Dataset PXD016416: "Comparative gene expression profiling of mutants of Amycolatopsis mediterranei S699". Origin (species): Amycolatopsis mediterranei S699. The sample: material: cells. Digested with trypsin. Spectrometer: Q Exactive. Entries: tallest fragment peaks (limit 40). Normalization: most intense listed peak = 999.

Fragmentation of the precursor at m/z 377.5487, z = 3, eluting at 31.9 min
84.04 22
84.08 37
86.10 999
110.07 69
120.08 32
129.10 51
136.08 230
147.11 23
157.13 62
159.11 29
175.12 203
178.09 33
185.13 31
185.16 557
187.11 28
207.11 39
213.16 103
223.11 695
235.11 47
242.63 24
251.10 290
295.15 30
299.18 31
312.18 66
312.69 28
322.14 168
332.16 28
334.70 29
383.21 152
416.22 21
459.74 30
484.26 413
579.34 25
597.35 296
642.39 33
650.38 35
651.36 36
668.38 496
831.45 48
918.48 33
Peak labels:
  86.10 L/I immonium
  223.11 internal-SY-CO
  185.16 a2
  668.38 y6
  484.26 y4
  597.35 y5
  251.10 internal-SY
  136.08 Y immonium
  175.12 y1
  322.14 internal-SYA
  383.21 y3
  213.16 b2
  110.07 H immonium
  312.18 y2
  157.13 internal-AL-CO
  831.45 y7
  235.11 internal-YA
  207.11 internal-YA-CO
  651.36 y6-NH3
  650.38 y6-H2O
  918.48 y8
  185.13 internal-AL
  299.18 y5++
  295.15 y2-NH3
  459.74 y8++
  159.11 internal-VS-CO
  334.70 y6++
  187.11 internal-VS
  579.34 y5-H2O
  242.63 y4++
  416.22 y7++
Ranked matches: {"LVSYALTAHR": "99%"}
PTMs: none; Elemental formula: C51H83N15O14; Error: -0.1 ppm; Bond coverage: 8 of 9; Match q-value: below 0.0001; Observed mass: 1129.624 Da; Order taken from the database: L1-V2